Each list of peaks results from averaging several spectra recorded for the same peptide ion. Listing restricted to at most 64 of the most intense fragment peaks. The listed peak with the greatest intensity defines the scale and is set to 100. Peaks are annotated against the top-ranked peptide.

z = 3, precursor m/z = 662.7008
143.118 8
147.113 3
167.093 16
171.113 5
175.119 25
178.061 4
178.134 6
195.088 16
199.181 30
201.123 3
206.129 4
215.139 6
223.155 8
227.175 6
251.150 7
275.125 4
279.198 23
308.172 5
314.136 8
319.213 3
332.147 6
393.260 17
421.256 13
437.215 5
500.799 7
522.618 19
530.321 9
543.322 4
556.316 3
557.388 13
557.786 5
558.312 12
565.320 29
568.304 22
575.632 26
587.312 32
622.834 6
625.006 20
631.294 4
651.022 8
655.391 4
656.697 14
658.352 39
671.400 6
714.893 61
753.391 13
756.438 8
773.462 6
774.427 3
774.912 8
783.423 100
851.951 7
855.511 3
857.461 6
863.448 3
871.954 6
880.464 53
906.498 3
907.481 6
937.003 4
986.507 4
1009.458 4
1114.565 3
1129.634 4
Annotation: 175.119 y1 +R, 557.388 y4 +ILR, 279.198 y4^2, 773.462 y6 +TD, 500.799 y8^2 +QV, 1129.634 y9 +E, 565.320 y9^2, 622.834 y10^2 +D, 658.352 y11^2 +A, 714.893 y12^2 +I, 783.423 y13^2 +H, 851.951 y14^2 +H, 568.304 y14^3, 880.464 y15^2 +G, 587.312 y15^3, 937.003 y16^2 +I, 625.006 y16^3, 227.175 b2 +LI, 421.256 b4 +GH, 558.312 b5 +H, 671.400 b6 +I, 857.461 b8 +AD, 986.507 b9 +E, 1114.565 b10 +Q, 557.786 b10^2, 906.498 b16^2, 655.391 y5-NH3, 756.438 y6-NH3, 855.511 y7-NH3, 556.316 y9-H2O^2, 774.912 y13-NH3^2, 871.954 y15-NH3^2, 199.181 a2, 393.260 a4, 530.321 a5, 656.697 prec-H2O^3, 143.118 IG-CO internal, 167.093 GH-CO internal, 171.113 IG internal, 195.088 GH internal, 201.123 VT internal, 223.155 HI-CO internal, 251.150 HI internal, 275.125 HH internal, 308.172 IGH internal, 332.147 GHH internal, 437.215 HIAD internal
Proposed peptides:
* LIGHHIADEQVTDILRR 99%
Modified residues: none
Formula: C86H144N28O26
Monoisotopic mass: 1985.0807 Da
Matched intensity: 85%
Backbone bonds with an ion: 13 of 16
Protein: Phenylalanine--tRNA ligase beta subunit (pheT, P07395)
Position in protein: 416-432
Organism: Escherichia coli
Residues whose order the peaks leave open: T12-D13, I14-R16

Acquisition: Sample: Escherichia coli. Fragmentation was carried out by HCD.